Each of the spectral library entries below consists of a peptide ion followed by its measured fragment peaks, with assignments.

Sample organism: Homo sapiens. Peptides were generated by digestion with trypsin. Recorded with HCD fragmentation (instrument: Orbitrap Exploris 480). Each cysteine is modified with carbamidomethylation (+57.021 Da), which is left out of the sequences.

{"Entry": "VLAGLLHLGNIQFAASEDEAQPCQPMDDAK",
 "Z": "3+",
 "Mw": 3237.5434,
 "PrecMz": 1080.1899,
 "m_z": [120.081, 129.103, 136.076, 147.113, 175.119, 185.165, 213.160, 218.150, 228.584, 242.150, 245.077, 258.091, 332.109, 339.167, 341.219, 386.150, 448.202, 452.250, 459.155, 496.779, 531.226, 532.187, 551.321, 586.329, 615.371, 676.297, 681.367, 681.867, 688.906, 704.447, 724.423, 729.266, 787.329, 804.358, 817.533, 844.292, 874.555, 889.522, 927.459, 950.470, 964.384, 972.474, 988.591, 1006.498, 1017.581, 1061.440, 1062.572, 1101.676, 1171.488, 1172.464, 1189.497, 1229.737, 1260.090, 1260.539, 1321.651, 1327.689, 1336.614, 1376.814, 1447.838, 1504.592, 1518.885, 1697.783, 1878.008, 2178.113],
 "relInt": [13, 10, 7, 7, 7, 6, 6, 6, 23, 5, 8, 5, 4, 4, 4, 16, 6, 4, 5, 6, 14, 5, 4, 5, 9, 51, 4, 5, 7, 7, 4, 5, 9, 6, 7, 7, 4, 6, 7, 8, 8, 5, 7, 5, 6, 100, 4, 17, 5, 9, 5, 20, 4, 9, 4, 4, 5, 13, 16, 5, 11, 5, 9, 6],
 "ion": ["imm. F", "y1-H2O", "", "y1", "", "a2", "b2", "y2", "", "IQ internal", "ED internal", "PC internal", "SED internal", "", "b4", "QPC internal", "y4", "", "PMDD internal", "", "y9 2+", "", "", "", "b12 2+", "y6", "", "", "b13 2+", "b7", "b14 2+", "PCQPMD internal", "y7-NH3", "y7", "b8", "", "b9", "", "", "", "y8", "", "b10", "", "", "y9", "", "b11", "y10-H2O", "y10-NH3", "y10", "b12", "", "y11", "b25-H2O 2+", "", "", "b13", "b14", "y13", "b15", "", "", "b21"]}
Chance of being right: 99%

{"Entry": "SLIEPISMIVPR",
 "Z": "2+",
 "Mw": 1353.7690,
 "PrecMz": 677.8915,
 "m_z": [120.081, 127.087, 129.103, 130.086, 136.076, 147.113, 155.082, 173.129, 175.119, 183.150, 195.088, 199.181, 201.124, 209.093, 211.145, 215.139, 216.603, 226.119, 228.584, 243.134, 252.110, 260.197, 262.118, 269.186, 270.109, 272.172, 296.197, 314.208, 346.115, 353.158, 355.162, 359.175, 371.240, 373.282, 381.152, 385.135, 393.159, 443.251, 456.771, 478.203, 484.325, 495.231, 571.226, 606.263, 615.366, 618.367, 648.819, 702.397, 707.307, 717.296, 735.304, 765.433, 776.292, 793.316, 815.482, 912.534, 924.355, 1023.567, 1027.528, 1041.577, 1142.549, 1154.661, 1199.576, 1296.628],
 "relInt": [17, 2, 9, 7, 3, 11, 4, 27, 6, 10, 9, 5, 34, 3, 5, 5, 4, 7, 3, 10, 5, 5, 2, 2, 8, 9, 2, 13, 3, 3, 6, 2, 5, 3, 22, 10, 2, 3, 10, 2, 5, 7, 3, 14, 6, 4, 8, 25, 5, 3, 16, 9, 3, 4, 7, 100, 4, 5, 5, 30, 3, 11, 8, 8],
 "ion": ["", "", "", "", "", "", "", "a2", "y1", "PI-CO internal", "", "", "b2", "", "PI internal", "IE-CO internal", "", "", "", "IE internal", "", "", "", "", "", "y2", "b3-H2O", "b3", "", "", "", "", "y3", "", "", "", "", "b4", "y8 2+", "", "y4", "", "", "", "y5", "", "", "y6", "", "", "", "", "", "", "y7", "y8", "", "y9-H2O", "", "y9", "", "y10", "", ""]}
Chance of being right: 99%

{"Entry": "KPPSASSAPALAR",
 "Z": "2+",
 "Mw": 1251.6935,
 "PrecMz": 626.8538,
 "m_z": [126.056, 129.103, 133.044, 136.077, 140.071, 147.113, 158.093, 159.092, 165.139, 175.120, 181.134, 185.093, 195.114, 203.103, 208.145, 209.129, 213.088, 223.108, 226.156, 228.582, 255.146, 272.172, 329.092, 353.182, 355.109, 359.205, 373.119, 488.248, 505.275, 514.281, 527.331, 543.189, 553.802, 559.285, 562.808, 582.762, 583.262, 598.368, 608.388, 617.852, 672.370, 673.373, 685.402, 734.334, 772.433, 773.421, 774.418, 817.372, 825.430, 833.402, 843.469, 860.449, 861.452, 891.406, 925.524, 930.503, 1010.539, 1020.477, 1021.482, 1027.555, 1049.493, 1077.487, 1124.610, 1206.540],
 "relInt": [2, 24, 8, 3, 2, 2, 2, 4, 6, 11, 3, 5, 2, 2, 4, 2, 2, 5, 10, 4, 2, 5, 2, 2, 4, 6, 3, 4, 2, 18, 4, 2, 2, 11, 100, 3, 3, 3, 2, 8, 7, 9, 4, 4, 10, 5, 7, 6, 3, 3, 7, 7, 12, 4, 2, 15, 2, 2, 9, 72, 3, 2, 11, 5],
 "ion": ["", "", "", "", "", "", "y1-NH3", "", "", "y1", "", "PS internal", "PP internal", "", "b2-H2O", "b2-NH3", "", "", "b2", "", "", "", "", "PPSA internal", "", "", "", "", "y11-H2O 2+", "y11 2+", "y5", "", "y12-H2O 2+", "", "y12 2+", "", "", "y6", "", "precursor-H2O 2+", "", "", "y7", "", "y8", "", "", "", "", "", "y9", "", "", "", "", "y10", "", "", "", "y11", "", "", "y12", ""]}
Chance of being right: 99%

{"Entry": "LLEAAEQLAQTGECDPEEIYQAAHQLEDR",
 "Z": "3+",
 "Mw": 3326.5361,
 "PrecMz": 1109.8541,
 "m_z": [175.119, 199.181, 201.087, 227.176, 228.579, 242.150, 243.134, 258.109, 272.124, 290.146, 314.171, 329.146, 356.144, 356.218, 385.208, 419.190, 427.255, 498.292, 513.267, 514.251, 532.272, 563.178, 627.333, 642.313, 660.331, 755.393, 762.270, 797.388, 849.909, 868.429, 869.414, 939.458, 987.439, 1067.522, 1080.466, 1080.970, 1111.622, 1130.992, 1186.010, 1186.511, 1195.022, 1222.029, 1230.566, 1231.040, 1232.579, 1287.082, 1342.605, 1343.644, 1344.679, 1351.611, 1451.149, 1472.719, 1473.714, 1552.195, 1698.808, 1814.842, 1878.012],
 "relInt": [5, 5, 2, 5, 2, 1, 1, 1, 1, 2, 2, 1, 2, 3, 3, 1, 2, 2, 2, 1, 3, 2, 2, 2, 2, 3, 1, 6, 6, 3, 2, 5, 1, 4, 3, 5, 100, 4, 1, 4, 2, 2, 10, 8, 1, 3, 2, 3, 2, 2, 1, 1, 1, 1, 8, 1, 2],
 "ion": ["y1", "a2", "EA internal", "b2", "", "QL internal", "LE internal", "EQ internal", "EAA internal", "y2", "LEA internal", "AEQ internal", "PEE internal", "b3", "LEAA internal", "y3", "b4", "b5", "", "", "y4", "", "b6", "", "y5", "b7", "", "y6", "y14 2+", "y7", "", "y8", "y16 2+", "y9", "y18 2+", "y18 2+ M+1", "", "y19 2+", "y20-H2O 2+", "y20-NH3 2+", "y20 2+", "y21-NH3 2+", "", "", "", "y22 2+", "y23-NH3 2+", "", "", "", "y25 2+", "y12", "y12 M+1", "", "y14", "", ""]}
Chance of being right: 99%

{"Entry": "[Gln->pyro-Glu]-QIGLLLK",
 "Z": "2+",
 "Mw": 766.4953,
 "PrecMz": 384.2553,
 "m_z": [120.081, 129.102, 130.065, 130.086, 136.076, 143.118, 147.044, 147.113, 155.082, 159.092, 171.113, 175.119, 183.077, 183.149, 185.093, 185.165, 185.175, 193.098, 197.129, 197.165, 199.181, 213.087, 213.160, 227.176, 228.584, 233.165, 242.187, 243.170, 243.687, 249.160, 254.150, 260.197, 261.160, 264.660, 272.172, 277.156, 278.154, 282.145, 293.220, 322.188, 326.245, 329.190, 338.197, 338.244, 340.260, 367.234, 373.281, 375.236, 377.223, 395.229, 402.246, 437.212, 486.365, 490.306, 508.253, 508.302, 549.313, 555.361, 585.433, 603.390, 606.336, 621.337, 623.349, 670.388],
 "relInt": [33, 40, 1, 39, 30, 6, 2, 100, 30, 1, 2, 8, 17, 1, 1, 15, 1, 2, 1, 1, 28, 1, 13, 32, 3, 11, 12, 2, 2, 3, 20, 89, 2, 1, 1, 1, 7, 20, 4, 20, 7, 1, 8, 2, 3, 14, 75, 1, 1, 17, 1, 1, 76, 3, 9, 1, 2, 4, 17, 2, 7, 5, 1, 3],
 "ion": ["", "y1-H2O", "", "y1-NH3", "", "IG-CO internal", "", "y1", "", "", "IG internal", "", "", "", "", "", "", "", "a2", "", "LL-CO internal", "", "", "LL internal", "", "", "y2-H2O", "y2-NH3", "y4 2+", "", "a3", "y2", "", "", "", "", "", "b3", "", "", "", "", "", "", "LLL internal", "a4", "y3", "", "b4-H2O", "b4", "", "", "y4", "b5-H2O", "", "", "", "", "", "b6-H2O", "", "", "", ""]}
Chance of being right: 90%